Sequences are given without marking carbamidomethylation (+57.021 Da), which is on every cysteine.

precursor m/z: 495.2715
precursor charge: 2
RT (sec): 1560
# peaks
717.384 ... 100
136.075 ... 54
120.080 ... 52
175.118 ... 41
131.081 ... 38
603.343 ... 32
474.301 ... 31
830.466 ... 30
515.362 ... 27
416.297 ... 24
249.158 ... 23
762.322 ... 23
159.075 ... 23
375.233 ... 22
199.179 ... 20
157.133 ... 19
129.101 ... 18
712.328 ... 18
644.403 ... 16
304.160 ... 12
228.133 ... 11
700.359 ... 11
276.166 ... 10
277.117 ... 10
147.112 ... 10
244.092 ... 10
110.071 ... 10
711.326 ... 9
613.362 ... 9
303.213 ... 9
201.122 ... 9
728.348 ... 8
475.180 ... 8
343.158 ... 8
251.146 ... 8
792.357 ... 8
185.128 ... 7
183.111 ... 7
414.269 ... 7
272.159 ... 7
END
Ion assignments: [(175.118, "y1"), (303.213, "y2"), (416.297, "y3"), (515.362, "y4"), (644.403, "y5"), (475.180, "b4"), (120.080, "imm(F)")]
Candidate: [Gln->pyro-Glu]-QSFEVLKR
Estimated confidence: strong, 95%
Monoisotopic mass: 988.5342 Da
Mass error: -5.8 ppm
Explained intensity: 22%
Bond coverage: 5 of 7
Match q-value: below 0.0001
Protein match: Ribosomal RNA processing protein 1 homolog B (RRP1B, Q14684)
Protein positions: 127-134
Taxon: Homo sapiens
Likely also present: SAINEVVTR/2 at m/z 494.77, with b2 159.075, b3 272.159, y2 276.166, y3 375.233, y4 474.301, y5 603.343, y6 717.384, y7 830.466

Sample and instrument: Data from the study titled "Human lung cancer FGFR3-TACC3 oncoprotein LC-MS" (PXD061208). The specimen is from Homo sapiens. Sample conditions: strain: A549; material: cell lysate immunoprecipitate; extract: anti-FLAG immunoprecipitation. The peptides result from digestion with trypsin. Spectra from Orbitrap Exploris 480, fragmentation method HCD.